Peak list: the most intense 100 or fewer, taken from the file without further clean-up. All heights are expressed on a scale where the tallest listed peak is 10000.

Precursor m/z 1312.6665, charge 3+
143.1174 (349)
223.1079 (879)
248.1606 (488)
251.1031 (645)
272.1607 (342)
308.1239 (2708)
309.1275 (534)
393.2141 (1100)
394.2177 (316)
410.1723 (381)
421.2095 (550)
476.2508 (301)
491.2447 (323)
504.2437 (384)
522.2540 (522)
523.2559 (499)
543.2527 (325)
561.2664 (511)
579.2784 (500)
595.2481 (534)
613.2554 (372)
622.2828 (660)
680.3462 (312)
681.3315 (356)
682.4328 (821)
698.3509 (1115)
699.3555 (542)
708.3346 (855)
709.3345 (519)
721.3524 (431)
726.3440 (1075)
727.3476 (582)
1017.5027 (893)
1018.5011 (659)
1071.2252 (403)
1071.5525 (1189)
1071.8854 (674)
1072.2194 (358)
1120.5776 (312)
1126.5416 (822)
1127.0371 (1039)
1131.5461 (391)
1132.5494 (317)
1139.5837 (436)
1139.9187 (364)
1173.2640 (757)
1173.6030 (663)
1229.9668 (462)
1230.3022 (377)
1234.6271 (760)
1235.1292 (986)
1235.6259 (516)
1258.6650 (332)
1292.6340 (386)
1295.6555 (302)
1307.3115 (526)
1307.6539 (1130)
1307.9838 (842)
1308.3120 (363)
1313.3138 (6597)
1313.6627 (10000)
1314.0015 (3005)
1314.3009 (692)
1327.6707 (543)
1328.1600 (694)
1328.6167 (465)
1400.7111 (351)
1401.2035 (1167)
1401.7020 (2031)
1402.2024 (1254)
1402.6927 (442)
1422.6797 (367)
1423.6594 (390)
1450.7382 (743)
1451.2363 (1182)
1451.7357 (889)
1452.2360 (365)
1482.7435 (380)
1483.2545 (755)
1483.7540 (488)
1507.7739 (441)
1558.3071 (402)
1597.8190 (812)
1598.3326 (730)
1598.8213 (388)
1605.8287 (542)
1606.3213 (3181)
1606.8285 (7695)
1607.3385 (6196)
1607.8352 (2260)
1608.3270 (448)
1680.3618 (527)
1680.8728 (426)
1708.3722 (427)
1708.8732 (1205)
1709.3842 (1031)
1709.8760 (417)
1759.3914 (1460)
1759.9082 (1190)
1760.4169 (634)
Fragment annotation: 308.1239 b3; 698.3509 a7; 393.2141 a4; 726.3440 b7; 1017.5027 y9; 223.1079 a2; 708.3346 b7-H2O; 622.2828 y5; 1018.5011 y9 iso1; 251.1031 b2; 727.3476 b7 iso1; 421.2095 b4; 1605.8287 y30^2; 699.3555 a7 iso1; 309.1275 b3 iso1; 522.2540 b5; 709.3345 b7-H2O iso1; 561.2664 b6-H2O; 579.2784 b6; 248.1606 y2; 721.3524 y6; 1131.5461 y10; 504.2437 b5-H2O; 1422.6797 y13; 1400.7111 y26^2; 272.1607 internal-GIT; 491.2447 y4; 1132.5494 y10 iso1; 394.2177 a4 iso1
Proposed sequence: SYGITGFPTLVFADAQGRPVHTVVGYANPAQVMQDTK
Probability correct: 99%
Explained intensity: 19%
Bonds covered: 14 of 36
Protein match: Thioredoxin domain-containing protein (Amuc_1484, B2UL33)
Taxon: Akkermansia muciniphila
Observed mass: 3934.978 Da
Residues the ladder does not order: S1-Y2, P8-V11, F12-V24, G25-A27, P29-Q31, Q34-D35, T36-K37

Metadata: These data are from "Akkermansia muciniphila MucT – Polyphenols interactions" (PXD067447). The sample was prepared from Akkermansia muciniphila ATCC BAA-835. Sample conditions: strain: MucT (ATCC BAA-835); material: cells; medium: basal medium; treatment: vehicle control; time: 21 h. Digestion: trypsin. Precursors were fragmented using HCD; instrument: Orbitrap Exploris 480.